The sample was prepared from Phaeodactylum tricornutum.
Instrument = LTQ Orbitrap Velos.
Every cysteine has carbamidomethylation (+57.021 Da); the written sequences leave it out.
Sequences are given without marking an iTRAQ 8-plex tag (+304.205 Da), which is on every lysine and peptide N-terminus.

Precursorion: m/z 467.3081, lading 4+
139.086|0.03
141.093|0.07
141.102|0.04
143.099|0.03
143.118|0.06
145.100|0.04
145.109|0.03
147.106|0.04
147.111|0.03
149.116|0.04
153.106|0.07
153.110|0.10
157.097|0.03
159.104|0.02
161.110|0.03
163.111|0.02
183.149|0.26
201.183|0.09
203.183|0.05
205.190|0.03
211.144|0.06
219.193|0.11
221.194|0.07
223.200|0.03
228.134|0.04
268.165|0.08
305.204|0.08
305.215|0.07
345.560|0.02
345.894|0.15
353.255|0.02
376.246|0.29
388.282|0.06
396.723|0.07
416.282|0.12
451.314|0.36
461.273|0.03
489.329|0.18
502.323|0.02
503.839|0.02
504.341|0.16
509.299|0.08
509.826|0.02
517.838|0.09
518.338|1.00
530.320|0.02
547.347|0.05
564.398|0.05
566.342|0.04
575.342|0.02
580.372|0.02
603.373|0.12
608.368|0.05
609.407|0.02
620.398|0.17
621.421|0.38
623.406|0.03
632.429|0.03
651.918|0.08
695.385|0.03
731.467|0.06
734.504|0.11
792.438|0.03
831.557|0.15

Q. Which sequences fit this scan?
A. {"AINKPIGIK": 0.99}

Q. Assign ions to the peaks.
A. 183.149 = int. PI-CO, 211.144 = int. PI, 228.134 = int. IN, 268.165 = int. PIG, 305.215 = whole tag, 376.246 = b1, 416.282 = y5^2, 451.314 = y1, 489.329 = b2, 509.826 = b4-NH3^2, 518.338 = b4^2, 547.347 = int. NK, 564.398 = y2, 603.373 = b3, 621.421 = y3, 623.406 = b6^2, 632.429 = y6^2, 651.918 = b7^2, 734.504 = y4, 831.557 = y5

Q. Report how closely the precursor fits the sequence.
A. Expected m/z 467.3130; deviation -10.6 ppm.

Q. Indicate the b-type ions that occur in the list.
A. b1, b2, b3, b4, b6 and b7.

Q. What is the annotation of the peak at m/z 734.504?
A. At m/z 734.504: y4, corresponding to the last 4 residues (IGIK), charge 1+.

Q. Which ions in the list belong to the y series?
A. y1, y2, y3, y4, y5 and y6.